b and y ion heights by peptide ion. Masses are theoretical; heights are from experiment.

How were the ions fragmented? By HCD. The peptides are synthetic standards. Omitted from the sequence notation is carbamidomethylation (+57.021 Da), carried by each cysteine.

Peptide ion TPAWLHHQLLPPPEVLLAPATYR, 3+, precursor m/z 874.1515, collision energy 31
mass=175.119, height=3 y1
mass=199.108, height=5 b2
mass=270.145, height=4 b3
mass=422.217, height=4 b7++
mass=456.224, height=4 b4
mass=486.246, height=35 b8++
mass=542.788, height=30 b9++
mass=569.308, height=3 b5
mass=599.330, height=20 b10++
mass=607.320, height=37 y5
mass=615.348, height=9 y11++
mass=647.856, height=7 b11++
mass=663.874, height=100 y12++
mass=678.357, height=33 y6
mass=696.383, height=2 b12++
mass=706.367, height=7 b6
mass=712.401, height=81 y13++
mass=791.441, height=35 y7
mass=809.430, height=3 b14++
mass=843.426, height=11 b7
mass=858.965, height=4 b15++
mass=904.525, height=25 y8
mass=915.507, height=1 b16++
mass=971.485, height=12 b8
mass=1003.594, height=13 y9
mass=1084.569, height=25 b9
mass=1132.636, height=7 y10
mass=1197.653, height=66 b10
mass=1229.689, height=47 y11
mass=1294.705, height=3 b11
mass=1326.742, height=35 y12
mass=1423.794, height=24 y13

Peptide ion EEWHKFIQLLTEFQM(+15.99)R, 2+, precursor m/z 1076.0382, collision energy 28
mass=582.231, height=57 b4
mass=597.281, height=29 y4
mass=710.326, height=100 b5
mass=785.427, height=14 y12++
mass=827.372, height=43 y6
mass=853.956, height=57 y13++
mass=857.394, height=57 b6
mass=940.456, height=43 y7
mass=946.996, height=71 y14++
mass=970.478, height=57 b7
mass=1053.540, height=43 y8
mass=1098.537, height=14 b8
mass=1181.598, height=57 y9
mass=1211.621, height=14 b9
mass=1294.682, height=43 y10
mass=1324.705, height=14 b10
mass=1441.751, height=71 y11
mass=1569.846, height=14 y12

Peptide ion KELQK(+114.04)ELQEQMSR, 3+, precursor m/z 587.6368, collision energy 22
mass=175.119, height=7 y1
mass=258.145, height=4 b2
mass=262.151, height=13 y2
mass=325.650, height=5 y5++
mass=371.229, height=14 b3
mass=389.679, height=16 y6++
mass=393.191, height=27 y3
mass=435.738, height=16 b6++
mass=446.221, height=18 y7++
mass=492.280, height=72 b7++
mass=499.287, height=22 b4
mass=521.250, height=43 y4
mass=556.309, height=70 b8++
mass=620.830, height=30 b9++
mass=631.812, height=25 y9++
mass=650.293, height=100 y5
mass=684.859, height=18 b10++
mass=695.841, height=10 y10++
mass=741.425, height=11 b5
mass=750.380, height=5 b11++
mass=752.383, height=21 y11++
mass=778.351, height=87 y6
mass=816.904, height=24 y12++
mass=870.468, height=27 b6
mass=891.435, height=22 y7
mass=983.552, height=18 b7
mass=1020.478, height=9 y8

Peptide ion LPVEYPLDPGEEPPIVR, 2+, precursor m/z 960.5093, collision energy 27
mass=175.119, height=5 y1
mass=211.144, height=18 b2
mass=274.187, height=2 y2
mass=310.213, height=12 b3
mass=439.255, height=43 b4
mass=484.324, height=2 y4
mass=497.272, height=2 y9++
mass=554.785, height=1 y10++
mass=581.377, height=35 y5
mass=602.318, height=57 b5
mass=659.854, height=16 y12++
mass=699.371, height=4 b6
mass=710.420, height=7 y6
mass=741.385, height=15 y13++
mass=812.455, height=4 b7
mass=896.484, height=2 y8
mass=903.967, height=9 y16++
mass=927.482, height=32 b8
mass=993.536, height=100 y9
mass=1108.563, height=8 y10
mass=1210.599, height=1 b11
mass=1221.647, height=4 y11
mass=1318.700, height=63 y12
mass=1339.642, height=3 b12
mass=1481.763, height=10 y13
mass=1610.806, height=5 y14
mass=1709.875, height=2 y15

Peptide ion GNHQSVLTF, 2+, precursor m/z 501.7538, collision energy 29
mass=166.086, height=78 y1
mass=267.134, height=100 y2
mass=437.189, height=9 b4
mass=524.221, height=6 b5
mass=623.290, height=43 b6
mass=736.374, height=61 b7
mass=837.421, height=19 b8

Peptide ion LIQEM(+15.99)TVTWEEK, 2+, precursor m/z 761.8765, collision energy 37
mass=147.113, height=33 y1
mass=227.175, height=29 b2
mass=276.155, height=54 y2
mass=355.234, height=15 b3
mass=405.198, height=36 y3
mass=484.277, height=5 b4
mass=591.277, height=65 y4
mass=631.312, height=3 b5
mass=692.325, height=100 y5
mass=791.393, height=29 y6
mass=892.441, height=24 y7
mass=1039.476, height=6 y8
mass=1168.519, height=8 y9
mass=1296.578, height=2 y10

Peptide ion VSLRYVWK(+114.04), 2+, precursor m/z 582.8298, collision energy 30
mass=187.108, height=7 b2
mass=261.156, height=88 y1
mass=447.235, height=58 y2
mass=452.756, height=3 b7++
mass=456.293, height=13 b4
mass=489.780, height=2 y6++
mass=533.296, height=5 y7++
mass=546.303, height=3 y3
mass=619.356, height=17 b5
mass=709.367, height=3 y4
mass=718.425, height=88 b6
mass=865.468, height=9 y5
mass=904.504, height=100 b7
mass=978.552, height=15 y6
mass=1065.584, height=21 y7

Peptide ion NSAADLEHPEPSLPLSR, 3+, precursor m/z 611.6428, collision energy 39
mass=175.119, height=7 y1
mass=202.082, height=19 b2
mass=236.648, height=3 y4++
mass=262.151, height=3 y2
mass=273.119, height=7 b3
mass=375.235, height=3 y3
mass=385.232, height=6 y7++
mass=472.288, height=25 y4
mass=498.280, height=3 y9++
mass=566.809, height=7 y10++
mass=585.372, height=4 y5
mass=672.404, height=4 y6
mass=687.872, height=4 y12++
mass=745.386, height=4 y13++
mass=769.457, height=62 y7
mass=780.904, height=4 y14++
mass=816.423, height=3 y15++
mass=898.499, height=9 y8
mass=995.552, height=100 y9
mass=1132.611, height=9 y10
mass=1261.654, height=2 y11